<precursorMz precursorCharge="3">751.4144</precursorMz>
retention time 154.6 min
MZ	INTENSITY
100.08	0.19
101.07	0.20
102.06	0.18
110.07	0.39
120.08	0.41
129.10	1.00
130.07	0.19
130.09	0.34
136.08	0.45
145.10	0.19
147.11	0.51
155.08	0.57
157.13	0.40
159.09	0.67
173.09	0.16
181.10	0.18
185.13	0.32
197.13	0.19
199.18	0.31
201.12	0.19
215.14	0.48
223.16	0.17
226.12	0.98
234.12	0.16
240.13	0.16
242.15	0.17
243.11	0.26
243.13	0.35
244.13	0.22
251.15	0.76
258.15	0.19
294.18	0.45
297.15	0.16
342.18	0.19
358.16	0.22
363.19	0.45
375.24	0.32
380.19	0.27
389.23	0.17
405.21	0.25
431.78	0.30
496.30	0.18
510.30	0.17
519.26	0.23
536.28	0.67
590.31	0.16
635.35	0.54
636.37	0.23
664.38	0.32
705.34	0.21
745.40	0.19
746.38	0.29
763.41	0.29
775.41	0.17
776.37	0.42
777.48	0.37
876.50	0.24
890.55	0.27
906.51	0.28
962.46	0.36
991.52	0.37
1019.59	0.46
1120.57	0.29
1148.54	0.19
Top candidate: LHEKGVLLEIEDLQVNQFK - 99%
Chemical formula: C102H166N26O31
Calculated mass: 2251.2212 Da
Precursor error: +0.1 ppm
Share of listed intensity explained: 47%
From protein: Ras GTPase-activating-like protein IQGAP1 (IQGAP1, P46940)
Location: 1568-1586
Measured neutral mass: 2251.221 Da
Stretches of unproven order: L1-H2, K4-V6, N16-Q17
Identified fragments: y1 = 147.11; y2 = 294.18; y4 = 536.28; y5 = 635.35; y6 = 763.41; y7 = 876.50; y8 = 991.52; y9 = 1120.57; b2 = 251.15; b3 = 380.19; b6 = 664.38; b7²⁺ = 389.23; b8 = 890.55; b9 = 1019.59; b9²⁺ = 510.30; y1-H2O = 129.10; y1-NH3 = 130.09; y3-NH3 = 405.21; y4-NH3 = 519.26; y6-NH3 = 746.38; a2 = 223.16; internal-QVN = 342.18; internal-IED = 358.16; Imm-Q = 101.07; Imm-E = 102.06; Imm-H = 110.07; Imm-F = 120.08
Probably co-isolated: ATALAIM[Oxidation]GDKLWWADQVSEK/3 at m/z 750.38, with b2 = 173.09; b3 = 244.13; y3 = 363.19; y5 = 590.31; y6 = 705.34; b8 = 745.40; y7 = 776.37; y8 = 962.46; y9 = 1148.54

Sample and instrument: Taxon: Homo sapiens. Peptides were produced with trypsin as the protease. Method used for fragmentation: HCD.